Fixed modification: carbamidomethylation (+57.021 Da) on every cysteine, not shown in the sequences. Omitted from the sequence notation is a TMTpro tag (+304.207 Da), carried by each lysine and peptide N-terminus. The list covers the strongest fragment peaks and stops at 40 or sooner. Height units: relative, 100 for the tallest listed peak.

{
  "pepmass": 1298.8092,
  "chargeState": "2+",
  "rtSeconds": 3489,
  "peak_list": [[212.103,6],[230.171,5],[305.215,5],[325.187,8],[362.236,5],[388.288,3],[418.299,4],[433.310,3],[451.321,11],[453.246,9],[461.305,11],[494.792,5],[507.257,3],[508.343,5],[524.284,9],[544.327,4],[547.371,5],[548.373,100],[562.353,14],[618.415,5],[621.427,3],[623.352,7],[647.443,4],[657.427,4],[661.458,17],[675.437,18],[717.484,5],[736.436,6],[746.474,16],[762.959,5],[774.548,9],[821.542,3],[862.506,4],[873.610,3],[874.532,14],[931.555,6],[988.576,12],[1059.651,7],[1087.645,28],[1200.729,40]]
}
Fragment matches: 212.103 = internal-PN; 305.215 = intact tag; 325.187 = internal-LPN; 362.236 = b1; 433.310 = a2; 451.321 = y1; 453.246 = internal-PNIQ; 461.305 = b2; 524.284 = internal-PNIQA; 548.373 = y2; 562.353 = b3; 623.352 = internal-PNIQAV; 647.443 = a4; 657.427 = b4-H2O; 661.458 = y3; 675.437 = b4; 746.474 = b5; 774.548 = y4; 873.610 = y5; 874.532 = b6; 931.555 = b7; 988.576 = b8; 1059.651 = y18-H2O++; 1087.645 = b9; 1200.729 = b10
First choice: GVTIAQGGVLPNIQAVLLPK [99%]
Calculated mass: 2595.5973 Da
Error: +2.5 ppm
Share of listed intensity explained: 85%
Bond coverage: 15 of 19
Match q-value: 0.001
Residues whose order the peaks leave open: P11-A15

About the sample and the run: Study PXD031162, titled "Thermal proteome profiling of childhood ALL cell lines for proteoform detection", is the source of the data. Sample from Homo sapiens. Recorded for this sample: material: cells; health: childhood B cell precursor acute lymphoblastic leukemia; extract: soluble protein after heat treatment; fraction: 56. Peptides were produced with trypsin as the protease. Instrument: Q Exactive HF (fragmentation by HCD).